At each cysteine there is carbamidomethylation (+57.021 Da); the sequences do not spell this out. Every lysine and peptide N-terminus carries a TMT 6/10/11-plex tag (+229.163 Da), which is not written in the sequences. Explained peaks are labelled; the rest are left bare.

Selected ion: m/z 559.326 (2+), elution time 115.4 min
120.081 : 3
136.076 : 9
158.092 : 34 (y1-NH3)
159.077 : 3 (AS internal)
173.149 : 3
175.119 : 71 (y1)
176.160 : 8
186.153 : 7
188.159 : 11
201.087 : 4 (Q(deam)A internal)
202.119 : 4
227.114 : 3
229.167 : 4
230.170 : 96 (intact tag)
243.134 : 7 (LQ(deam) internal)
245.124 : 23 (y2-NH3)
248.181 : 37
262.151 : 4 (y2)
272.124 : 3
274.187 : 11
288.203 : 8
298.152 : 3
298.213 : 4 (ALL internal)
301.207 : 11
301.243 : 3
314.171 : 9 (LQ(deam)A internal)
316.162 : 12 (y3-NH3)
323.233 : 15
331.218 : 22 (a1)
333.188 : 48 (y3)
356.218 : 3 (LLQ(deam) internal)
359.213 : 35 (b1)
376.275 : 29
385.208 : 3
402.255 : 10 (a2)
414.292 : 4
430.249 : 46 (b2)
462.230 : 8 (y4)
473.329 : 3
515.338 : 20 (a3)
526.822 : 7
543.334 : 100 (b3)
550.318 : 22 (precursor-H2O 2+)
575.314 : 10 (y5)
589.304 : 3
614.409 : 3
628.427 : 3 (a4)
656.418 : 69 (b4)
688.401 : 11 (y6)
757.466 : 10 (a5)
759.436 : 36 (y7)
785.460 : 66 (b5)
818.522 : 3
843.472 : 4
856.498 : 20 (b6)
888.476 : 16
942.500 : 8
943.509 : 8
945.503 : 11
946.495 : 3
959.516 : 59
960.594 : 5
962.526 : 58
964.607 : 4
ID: EALLQ(deam)ASR
Confidence in the match: firm
Lower-ranked matches: none
Modifications: deamidation on Q5
Molecular formula: C45[13C]4H85N12[15N]O16
Intensity explained: 68%
Bond coverage: 7 of 7
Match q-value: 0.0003
Observed mass: 1116.637 Da
Order not fixed by the main ion series: none

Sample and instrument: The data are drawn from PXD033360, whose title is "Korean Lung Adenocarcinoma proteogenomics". Biological source: Homo sapiens. Sample details: material: lung tissue; clinical group: never-smoker lung adenocarcinoma without EGFR or ALK alteration; extract: tryptic peptides, high-pH reversed-phase fraction, global proteome; fraction: 7. Proteins were proteolysed with trypsin. Fragmentation was carried out by HCD, with Q Exactive as the instrument.